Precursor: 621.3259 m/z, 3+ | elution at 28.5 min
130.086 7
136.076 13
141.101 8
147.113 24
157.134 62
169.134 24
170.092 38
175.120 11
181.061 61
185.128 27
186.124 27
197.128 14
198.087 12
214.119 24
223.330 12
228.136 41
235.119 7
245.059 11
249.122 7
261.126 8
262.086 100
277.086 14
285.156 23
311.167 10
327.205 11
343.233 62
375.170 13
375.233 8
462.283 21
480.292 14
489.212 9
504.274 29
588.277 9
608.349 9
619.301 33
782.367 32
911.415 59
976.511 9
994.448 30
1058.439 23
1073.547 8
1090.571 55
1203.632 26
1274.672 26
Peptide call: NM[Oxidation]INVALNN[Ammonia-loss]GTLQHPVK
Assignment confidence: 50%
Runners-up: NM[Oxidation]INVALN[Ammonia-loss]NGTLQHPVK, 20%; something else, 30%
The peaks do not settle the modification site.
Identified fragments, taking the likeliest candidate:
y1-NH3	130.086
y1	147.113
b2-CH4SO	198.087
b2-NH3	245.059
b2	262.086
int NVA	285.156
y3	343.233
b3	375.170
y4-H2O	462.283
y4	480.292
b4	489.212
b5	588.277
y5	608.349
y9	976.511
y10-NH3	1073.547
y10	1090.571
y11	1203.632
y12	1274.672

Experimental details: Protease: trypsin. Fragmentation by HCD.